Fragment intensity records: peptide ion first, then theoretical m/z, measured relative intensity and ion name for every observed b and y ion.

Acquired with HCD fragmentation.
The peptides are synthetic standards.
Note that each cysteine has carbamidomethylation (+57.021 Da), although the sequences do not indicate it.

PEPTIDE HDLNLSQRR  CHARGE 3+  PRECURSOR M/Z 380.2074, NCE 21
166.114 1 y2++
175.119 5 y1+
230.143 1 y3++
240.614 1 b4++
253.093 12 b2+
273.659 1 y4++
297.156 1 b5++
330.201 1 y5++
331.220 1 y2+
340.672 1 b6++
387.222 4 y6++
443.764 43 y7++
459.279 1 y3+
480.220 7 b4+
482.752 5 b8++
501.278 100 y8++
546.311 1 y4+
593.304 2 b5+
680.336 1 b6+

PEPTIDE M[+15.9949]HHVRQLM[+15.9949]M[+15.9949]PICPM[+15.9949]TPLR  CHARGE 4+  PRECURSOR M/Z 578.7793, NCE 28
175.119 6 y1+
285.102 8 b2+
339.169 3 b5++
355.841 22 b8+++
365.699 45 y6++
385.256 19 y3+
404.853 52 b9+++
437.204 3 b10+++
445.715 5 y7++
459.740 5 b7++
474.898 7 b11+++
486.303 19 y4+
521.229 4 b4+
533.258 19 b8++
560.593 3 b13+++
606.775 100 b9++
624.301 3 y10++
633.339 6 y5+
711.844 47 b11++
722.358 4 y17+++
730.392 74 y6+
791.859 27 b12++
818.390 4 y13++
890.422 31 y7+

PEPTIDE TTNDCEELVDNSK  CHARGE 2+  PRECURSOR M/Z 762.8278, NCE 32
147.113 9 y1+
203.103 35 b2+
234.145 22 y2+
317.146 2 b3+
348.188 42 y3+
432.173 17 b4+
463.215 100 y4+
547.245 3 y9++
562.283 62 y5+
592.203 2 b5+
661.780 1 y11++
675.367 49 y6+
721.246 2 b6+
804.410 47 y7+
850.288 3 b7+
933.452 39 y8+
963.372 2 b8+
1062.441 1 b9+
1093.483 41 y9+
1208.510 37 y10+
1322.553 38 y11+
1423.601 1 y12+

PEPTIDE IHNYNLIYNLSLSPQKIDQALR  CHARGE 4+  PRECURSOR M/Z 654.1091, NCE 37
175.119 71 y1+
251.150 47 b2+
288.203 32 y2+
321.653 11 b5++
365.193 23 b3+
486.285 11 y8++
487.299 52 y4+
528.257 24 b4+
534.812 74 y9++
578.328 41 y10++
602.326 41 y5+
642.299 71 b5+
678.386 52 y12++
715.410 47 y6+
734.928 22 y13++
755.383 100 b6+
791.949 40 y14++
843.505 41 y7+
868.468 47 b7+
873.481 28 y15++
1068.616 83 y9+
1145.574 16 b9+
1155.648 41 y10+

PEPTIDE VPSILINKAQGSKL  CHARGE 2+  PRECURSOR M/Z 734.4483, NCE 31
132.102 2 y1+
197.128 12 b2+
260.197 13 y2+
284.160 16 b3+
347.229 3 y3+
397.245 14 b4+
404.250 9 y4+
510.329 14 b5+
532.309 5 y5+
536.330 3 y10++
592.872 7 y11++
603.346 10 y6+
623.413 7 b6+
636.388 10 y12++
668.901 18 b13++
684.914 100 y13++
731.441 7 y7+
737.456 2 b7+
845.484 28 y8+
936.588 5 b9+
958.568 36 y9+
1064.646 4 b10+
1071.652 29 y10+
1184.736 5 y11+
1208.700 4 b12+
1271.768 22 y12+
1368.821 3 y13+

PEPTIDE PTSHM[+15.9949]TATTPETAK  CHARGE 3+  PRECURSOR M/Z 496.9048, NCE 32
147.113 26 y1+
212.103 7 b4++
218.150 7 y2+
273.150 31 y5++
285.621 25 b5++
319.198 14 y3+
336.145 40 b6++
423.199 8 b4+
448.240 9 y4+
545.293 100 y5+
602.287 10 y11++
646.341 31 y6+
696.327 10 y13++
747.388 40 y7+
818.425 10 y8+
919.473 22 y9+

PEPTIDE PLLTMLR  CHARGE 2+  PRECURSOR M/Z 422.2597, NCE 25
175.119 3 y1+
211.144 37 b2+
288.203 1 y2+
317.191 1 y5++
324.228 6 b3+
373.733 1 y6++
419.243 6 y3+
425.276 1 b4+
520.291 32 y4+
556.316 1 b5+
633.375 100 y5+
669.400 1 b6+
746.459 36 y6+

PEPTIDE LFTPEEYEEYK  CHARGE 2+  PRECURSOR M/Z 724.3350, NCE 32
147.113 9 y1+
261.160 72 b2+
310.176 23 y2+
362.207 18 b3+
439.219 7 y3+
543.735 68 y8++
568.261 10 y4+
594.259 20 y9++
731.325 20 y5+
860.367 26 y6+
989.410 25 y7+
1086.463 100 y8+
1187.510 35 y9+
1334.579 4 y10+

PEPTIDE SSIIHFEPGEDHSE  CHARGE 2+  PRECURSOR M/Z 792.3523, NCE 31
148.060 4 y1+
175.071 5 b2+
235.092 9 y2+
288.155 44 b3+
372.151 36 y3+
401.239 13 b4+
487.178 24 y4+
538.298 57 b5+
592.236 35 y10++
616.221 3 y5+
648.778 9 y11++
673.242 8 y6+
675.310 38 b12++
685.367 36 b6+
705.320 5 y12++
718.826 12 b13++
770.295 100 y7+
814.409 55 b7+
899.338 12 y8+
968.484 3 b9+
1046.406 22 y9+
1097.526 16 b10+
1183.465 25 y10+
1212.553 14 b11+
1296.549 4 y11+
1349.612 3 b12+
1409.633 2 y12+

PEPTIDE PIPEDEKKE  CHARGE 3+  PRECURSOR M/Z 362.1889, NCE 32
148.060 47 y1+
211.144 36 b2+
276.155 55 y2+
308.197 9 b3+
404.250 34 y3+
437.711 100 y7++
533.293 40 y4+
648.320 73 y5+
777.362 48 y6+
874.415 9 y7+

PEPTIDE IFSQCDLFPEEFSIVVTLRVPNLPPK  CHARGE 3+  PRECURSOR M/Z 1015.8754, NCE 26
147.113 1 y1+
244.166 1 y2+
261.160 8 b2+
341.218 16 y3+
348.192 1 b3+
476.250 1 b4+
636.281 1 b5+
665.398 4 y6+
751.308 7 b6+
764.466 1 y7+
766.980 1 y14++
840.514 1 y15++
864.392 4 b7+
905.035 3 y16++
920.568 1 y8+
969.557 1 y17++
1011.460 5 b8+
1018.083 100 y18++
1033.652 1 y9+
1091.617 42 y19++
1134.699 4 y10+
1148.159 12 y20++
1205.673 16 y21++
1233.768 3 y11+
1285.688 19 y22++
1332.836 4 y12+
1349.717 2 y23++
1393.233 10 y24++